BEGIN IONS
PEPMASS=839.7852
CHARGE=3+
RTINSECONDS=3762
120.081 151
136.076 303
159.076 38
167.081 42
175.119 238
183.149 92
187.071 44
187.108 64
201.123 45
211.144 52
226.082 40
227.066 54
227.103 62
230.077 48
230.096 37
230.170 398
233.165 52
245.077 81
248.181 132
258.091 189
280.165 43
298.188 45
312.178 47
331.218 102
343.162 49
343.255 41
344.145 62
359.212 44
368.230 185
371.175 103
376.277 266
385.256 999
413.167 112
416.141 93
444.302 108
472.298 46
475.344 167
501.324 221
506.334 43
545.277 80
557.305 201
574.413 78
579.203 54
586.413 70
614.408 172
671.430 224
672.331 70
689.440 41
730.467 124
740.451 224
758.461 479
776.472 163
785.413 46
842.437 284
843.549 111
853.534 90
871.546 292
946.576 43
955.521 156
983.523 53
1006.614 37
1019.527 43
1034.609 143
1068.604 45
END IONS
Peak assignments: y1 +R at 175.119; y3 +PL at 385.256; y5 +GD at 557.305; y6 +D at 672.331; y7 +L at 785.413; y8 +G at 842.437; y9 +L at 955.521; y10 +L at 1068.604; b1 +[TMT6plex]-T at 331.218; b2 +L at 444.302; b3 +G at 501.324; b4 +L at 614.408; b5 +G at 671.430; b6 +S at 758.461; b7 +L at 871.546; b8 +Y at 1034.609; y3-NH3 at 368.230; b6-H2O at 740.451; b7-H2O at 853.534; a4 at 586.413; a6 at 730.467; a7 at 843.549; a8 at 1006.614; GE-CO internal at 159.076; PL-CO internal at 183.149; GE internal at 187.071; SL internal at 201.123; PL internal at 211.144; ND internal at 230.077; NDL internal at 343.162; GEND internal at 416.141; imm. Y at 136.076; whole tag at 230.170
Proposed sequence: [TMT6plex]-TLGLGSLYGENDLLGLDGDPLR, near certain, 99%
Theoretical neutral mass: 2516.3325 Da
Bond coverage: 16 of 21
Protein: Rho guanine nucleotide exchange factor 11 (Arhgef11, Q9ES67)
Protein positions: 441-462
Organism: Rattus norvegicus

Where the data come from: The biological material was derived from Rattus norvegicus. Sample conditions: material: whole brain. Enzyme: trypsin. Recorded with HCD fragmentation (instrument: Orbitrap Fusion).